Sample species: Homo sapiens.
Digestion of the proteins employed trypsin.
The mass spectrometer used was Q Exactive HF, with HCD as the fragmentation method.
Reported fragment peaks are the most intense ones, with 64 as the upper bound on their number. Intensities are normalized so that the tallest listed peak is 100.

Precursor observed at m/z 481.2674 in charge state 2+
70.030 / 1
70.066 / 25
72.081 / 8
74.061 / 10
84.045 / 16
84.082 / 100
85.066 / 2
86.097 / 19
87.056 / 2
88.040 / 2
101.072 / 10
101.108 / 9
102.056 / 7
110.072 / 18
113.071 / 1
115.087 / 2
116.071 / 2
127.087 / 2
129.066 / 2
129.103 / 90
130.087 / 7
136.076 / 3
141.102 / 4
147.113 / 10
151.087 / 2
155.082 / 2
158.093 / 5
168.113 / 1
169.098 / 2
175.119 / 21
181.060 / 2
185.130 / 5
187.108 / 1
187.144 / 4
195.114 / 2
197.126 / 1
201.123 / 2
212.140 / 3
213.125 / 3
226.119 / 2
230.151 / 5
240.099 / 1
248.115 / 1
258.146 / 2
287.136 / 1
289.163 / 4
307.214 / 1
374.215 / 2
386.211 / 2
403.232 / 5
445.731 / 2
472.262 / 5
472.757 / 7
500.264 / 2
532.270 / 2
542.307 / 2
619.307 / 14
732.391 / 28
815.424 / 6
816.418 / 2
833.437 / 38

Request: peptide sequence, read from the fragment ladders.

Precursor record: m/z 481.2674 | charge 2+ | neutral mass 960.520 Da.

y ladder from the C-terminus, baseline water + proton = 19.018:
y1 175.119: +156.101 = R
y3 403.232: +228.113 = a gap that fits D + L/I, or E + V, or M + P (order open)
y4 532.270: +129.038 = E
y5 619.307: +87.037 = S
y6 732.391: +113.084 = L/I
y7 833.437: +101.046 = T
From the last y ion to the intact peptide (MH+): 128.09 = K

Partial sequence: KTLSE[gap 228.113]R. L is written for L/I.

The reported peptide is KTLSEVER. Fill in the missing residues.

228.113: VE, 228.111 by calculation
Total: 960.524 Da calculated, 960.520 Da from the precursor.

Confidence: confident
Annotation: 72.081 is immonium V, 74.061 is immonium T, 84.045 is immonium E-18, 84.082 is immonium K-17, 86.097 is immonium L/I, 101.108 is a1, 102.056 is immonium E, 158.093 is y1-17, 175.119 is y1, 212.140 is b2-18, 213.125 is b2-17, 230.151 is b2, 287.136 is y2-17, 403.232 is y3, 472.262 is p-18^2+, 472.757 is p-17^2+, 532.270 is y4, 619.307 is y5, 732.391 is y6, 815.424 is y7-18, 816.418 is y7-17, 833.437 is y7